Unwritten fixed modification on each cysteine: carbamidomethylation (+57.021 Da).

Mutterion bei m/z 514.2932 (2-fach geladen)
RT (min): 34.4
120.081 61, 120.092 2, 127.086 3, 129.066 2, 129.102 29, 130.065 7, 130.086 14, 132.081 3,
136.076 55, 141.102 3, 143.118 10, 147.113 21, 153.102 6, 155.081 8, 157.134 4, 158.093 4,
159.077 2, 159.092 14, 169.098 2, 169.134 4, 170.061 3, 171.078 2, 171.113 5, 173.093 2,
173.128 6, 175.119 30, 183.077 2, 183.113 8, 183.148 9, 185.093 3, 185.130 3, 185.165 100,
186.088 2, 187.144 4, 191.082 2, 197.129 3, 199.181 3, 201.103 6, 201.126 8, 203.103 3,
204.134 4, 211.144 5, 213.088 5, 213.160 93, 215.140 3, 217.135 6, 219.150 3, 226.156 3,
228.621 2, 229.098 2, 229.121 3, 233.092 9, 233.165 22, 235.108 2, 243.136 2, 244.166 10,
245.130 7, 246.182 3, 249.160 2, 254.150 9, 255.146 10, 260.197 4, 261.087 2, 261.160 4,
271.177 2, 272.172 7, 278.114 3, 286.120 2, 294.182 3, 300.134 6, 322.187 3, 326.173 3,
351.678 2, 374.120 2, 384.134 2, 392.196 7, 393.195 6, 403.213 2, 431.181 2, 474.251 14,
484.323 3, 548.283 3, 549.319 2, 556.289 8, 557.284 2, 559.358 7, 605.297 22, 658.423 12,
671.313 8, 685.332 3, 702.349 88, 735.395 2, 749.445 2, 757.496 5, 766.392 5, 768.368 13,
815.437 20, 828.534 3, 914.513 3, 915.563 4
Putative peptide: VLLPMAMPR - confident
Calculated mass: 1026.5718 Da
Intensity explained: 43%
Cleavages seen: 7 of 8
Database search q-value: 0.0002
Measured neutral mass: 1026.572 Da
Matched peaks: y1 +R = 175.12, y2 +P = 272.17, y3 +M = 403.21, y4 +A = 474.25, y5 +M = 605.30, y6 +P = 702.35, y6++ = 351.68, y7 +L = 815.44, b2 +VL = 213.16, y1-NH3 = 158.09, y2-NH3 = 255.15, a2 = 185.17, internal-LP-CO = 183.15, internal-LP = 211.14, internal-PMAM = 431.18

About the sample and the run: The proteins were cleaved with trypsin. For these measurements the instrument was Q Exactive HF and fragmentation was done by HCD.